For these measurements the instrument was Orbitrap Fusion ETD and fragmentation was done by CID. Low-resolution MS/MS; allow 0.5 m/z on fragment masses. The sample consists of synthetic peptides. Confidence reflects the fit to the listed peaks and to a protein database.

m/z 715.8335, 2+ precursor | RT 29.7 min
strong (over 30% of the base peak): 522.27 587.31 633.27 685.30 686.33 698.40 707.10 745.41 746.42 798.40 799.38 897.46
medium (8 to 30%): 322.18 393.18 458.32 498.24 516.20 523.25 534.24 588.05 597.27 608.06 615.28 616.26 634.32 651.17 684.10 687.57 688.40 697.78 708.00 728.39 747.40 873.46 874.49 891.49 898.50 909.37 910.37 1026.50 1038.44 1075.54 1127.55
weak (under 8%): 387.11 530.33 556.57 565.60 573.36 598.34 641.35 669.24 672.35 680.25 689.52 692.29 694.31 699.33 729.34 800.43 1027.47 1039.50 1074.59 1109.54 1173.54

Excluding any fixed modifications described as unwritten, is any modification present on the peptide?
Yes. Present: oxidation on M11.

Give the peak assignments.
y2 +M(ox)R	322.18
y3 +A	393.18
y4 +E	522.27
y5 +Y	685.30
y6 +I	798.40
y7 +V	897.46
y8 +E	1026.50
y9 +T	1127.55
b5	534.24
b6 +V	633.27
b8 +IY	909.37
b9 +E	1038.44
b4-H2O	387.11
b5-H2O	516.20
b6-H2O	615.28
b7-H2O	728.39
b8-H2O	891.49
parent-H2O++	707.10
y4 iso1	523.25
b6-H2O iso1	616.26
b6 iso1	634.32
y5 iso1	686.33
y6 iso1	799.38
y7 iso1	898.50
b8 iso1	910.37
y8 iso1	1027.47
b9 iso1	1039.50

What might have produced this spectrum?
DSTTEVIYEAM(ox)R, near certain

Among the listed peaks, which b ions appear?
b5, b6, b8 and b9.